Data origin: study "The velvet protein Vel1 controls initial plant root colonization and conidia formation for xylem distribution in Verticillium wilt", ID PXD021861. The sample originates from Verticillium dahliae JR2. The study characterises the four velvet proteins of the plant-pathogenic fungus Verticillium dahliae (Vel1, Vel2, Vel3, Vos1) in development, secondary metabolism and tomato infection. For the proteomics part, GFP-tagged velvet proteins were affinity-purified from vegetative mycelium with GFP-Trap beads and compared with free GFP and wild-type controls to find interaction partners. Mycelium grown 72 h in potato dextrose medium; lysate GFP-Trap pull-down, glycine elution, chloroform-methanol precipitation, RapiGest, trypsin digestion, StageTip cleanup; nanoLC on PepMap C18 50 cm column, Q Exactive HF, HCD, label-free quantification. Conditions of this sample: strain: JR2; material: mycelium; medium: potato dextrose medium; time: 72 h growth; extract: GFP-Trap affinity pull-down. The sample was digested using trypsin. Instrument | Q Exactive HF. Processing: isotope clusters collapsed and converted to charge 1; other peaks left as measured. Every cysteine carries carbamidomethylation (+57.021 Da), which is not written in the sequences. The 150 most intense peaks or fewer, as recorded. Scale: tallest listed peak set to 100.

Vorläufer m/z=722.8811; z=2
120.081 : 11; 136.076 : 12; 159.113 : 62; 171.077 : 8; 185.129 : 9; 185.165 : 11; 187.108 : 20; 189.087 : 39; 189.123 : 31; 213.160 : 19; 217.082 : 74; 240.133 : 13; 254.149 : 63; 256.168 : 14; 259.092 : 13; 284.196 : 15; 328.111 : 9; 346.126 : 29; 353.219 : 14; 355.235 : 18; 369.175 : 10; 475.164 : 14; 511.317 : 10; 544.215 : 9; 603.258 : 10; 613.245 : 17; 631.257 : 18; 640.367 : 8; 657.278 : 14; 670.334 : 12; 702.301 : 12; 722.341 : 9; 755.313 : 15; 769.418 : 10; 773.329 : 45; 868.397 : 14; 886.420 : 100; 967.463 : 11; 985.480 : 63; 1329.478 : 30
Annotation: 189.123: y2 +VA | 217.082: b2 +SE | 346.126: b3 +E | 475.164: b4 +E | 631.257: b6 +GV | 702.301: b7 +A | 773.329: b8 +A | 886.420: b9 +L | 985.480: b10 +V | 328.111: b3-H2O | 613.245: b6-H2O | 755.313: b8-H2O | 868.397: b9-H2O | 967.463: b10-H2O | 189.087: a2 | 603.258: a6 | 159.113: int(SV-CO) | 185.129: int(AL) | 185.165: int(LV-CO) | 187.108: int(SV) | 213.160: int(LV) | 256.168: int(AAL) | 259.092: int(EE) | 284.196: int(ALV) | 355.235: int(VAAL)
Peptide call: SEEEGVAALVIASVA
Match probability: 0.99
Mods: none | Molecular formula: C62H105N15O24 | Calculated mass: 1443.7457 Da | Precursor error: +1.4 ppm | Bonds covered: 9 of 14 | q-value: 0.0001 | Neutral mass: 1443.748 Da